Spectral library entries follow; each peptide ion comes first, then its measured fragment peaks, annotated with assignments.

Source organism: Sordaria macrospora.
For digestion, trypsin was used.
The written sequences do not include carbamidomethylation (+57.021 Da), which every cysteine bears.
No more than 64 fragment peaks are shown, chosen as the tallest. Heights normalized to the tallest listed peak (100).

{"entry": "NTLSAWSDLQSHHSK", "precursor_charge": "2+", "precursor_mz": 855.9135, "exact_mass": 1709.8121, "mz": [143.081, 159.091, 171.076, 188.103, 198.087, 201.123, 216.098, 225.098, 234.144, 275.124, 283.176, 284.160, 301.187, 311.171, 329.182, 338.142, 353.191, 355.197, 356.157, 371.202, 381.177, 398.203, 416.212, 451.231, 452.214, 469.241, 508.263, 595.294, 610.295, 612.790, 648.307, 655.315, 673.325, 691.825, 705.340, 723.356, 739.354, 748.369, 798.881, 805.350, 836.439, 846.901, 847.390, 892.382, 951.469, 984.441, 991.427, 1012.454, 1020.478, 1038.492, 1078.454, 1149.493, 1206.574, 1224.575, 1236.523, 1254.524, 1277.602, 1295.610, 1296.597, 1364.636, 1382.646, 1383.624, 1477.667, 1495.749], "ab": [4, 9, 9, 22, 15, 4, 50, 4, 10, 4, 4, 5, 8, 21, 21, 8, 6, 5, 8, 22, 5, 21, 14, 10, 5, 18, 14, 26, 3, 9, 8, 5, 4, 17, 3, 9, 3, 15, 3, 8, 27, 8, 8, 7, 26, 4, 6, 4, 8, 97, 4, 9, 12, 100, 4, 4, 5, 52, 7, 12, 85, 7, 4, 18], "assignment": ["", "imm(W)", "", "a2", "b2-18", "int. LS", "b2", "int. SH", "y2", "int. HH", "", "", "a3", "b3-18", "b3", "", "y3-18", "", "", "y3", "", "b4-18", "b4", "", "", "b5-18", "y4", "y5", "", "y10(2+)", "y11(2+)", "b6-18", "b6", "y12(2+)", "y6-18", "y6", "b13(2+)", "y13(2+)", "y14(2+)", "", "y7", "prec-18(2+)", "prec-17(2+)", "", "y8", "", "", "", "y9-18", "y9", "", "", "y10-18", "y10", "", "", "y11-18", "y11", "", "y12-18", "y12", "", "b13", "y13"]}
P(correct): 99%